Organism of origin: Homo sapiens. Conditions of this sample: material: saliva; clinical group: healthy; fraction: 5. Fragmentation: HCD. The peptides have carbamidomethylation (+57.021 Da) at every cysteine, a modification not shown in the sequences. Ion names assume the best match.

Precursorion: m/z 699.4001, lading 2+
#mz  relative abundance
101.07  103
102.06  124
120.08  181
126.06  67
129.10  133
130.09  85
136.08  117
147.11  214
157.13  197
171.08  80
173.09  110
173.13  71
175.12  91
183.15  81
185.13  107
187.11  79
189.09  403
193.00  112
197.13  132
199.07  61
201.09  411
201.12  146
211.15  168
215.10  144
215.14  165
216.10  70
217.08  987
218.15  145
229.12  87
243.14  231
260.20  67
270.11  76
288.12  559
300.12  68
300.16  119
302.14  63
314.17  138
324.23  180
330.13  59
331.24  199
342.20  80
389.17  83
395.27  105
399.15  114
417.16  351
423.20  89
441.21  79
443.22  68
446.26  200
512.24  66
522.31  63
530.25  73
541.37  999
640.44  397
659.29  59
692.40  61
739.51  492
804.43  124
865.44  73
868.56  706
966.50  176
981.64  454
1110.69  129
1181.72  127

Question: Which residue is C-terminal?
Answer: K, lysine.

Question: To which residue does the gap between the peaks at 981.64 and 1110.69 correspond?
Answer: The difference is 129.05, which corresponds to glutamate (E), residue mass 129.04.

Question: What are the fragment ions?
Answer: [(541.37, "y5"), (217.08, "b2"), (868.56, "y8"), (288.12, "b3"), (739.51, "y7"), (981.64, "y9"), (201.09, "internal EA"), (189.09, "a2"), (640.44, "y6"), (417.16, "b4"), (243.14, "internal EL"), (147.11, "y1"), (331.24, "y3"), (157.13, "internal IA-CO"), (324.23, "internal PII"), (211.15, "internal PI"), (215.14, "internal EL-CO"), (201.12, "y2-NH3"), (218.15, "y2"), (314.17, "internal AEL"), (129.10, "y1-H2O"), (197.13, "internal VP"), (1110.69, "y10"), (1181.72, "y11"), (102.06, "Imm-E"), (399.15, "b4-H2O"), (173.09, "internal EA-CO"), (185.13, "internal IA"), (395.27, "internal PIIA"), (229.12, "internal EV"), (130.09, "y1-NH3"), (389.17, "a4"), (183.15, "internal PI-CO"), (342.20, "internal LEV"), (270.11, "b3-H2O"), (530.25, "b5"), (443.22, "internal EAEL"), (512.24, "b5-H2O"), (199.07, "b2-H2O"), (659.29, "b6"), (330.13, "internal EAE")]

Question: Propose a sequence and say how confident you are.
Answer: SEAELEVVPIIAK
How sure: 0.99

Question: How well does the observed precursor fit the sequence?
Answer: Theoretical m/z 699.3979; mass error +3.1 ppm.

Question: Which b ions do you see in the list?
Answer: b2, b3, b4, b5 and b6.

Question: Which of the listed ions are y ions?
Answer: y1, y2, y3, y5, y6, y7, y8, y9, y10 and y11.

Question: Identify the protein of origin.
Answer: Cdc42-interacting protein 4 (TRIP10, Q15642), residues 235 to 247.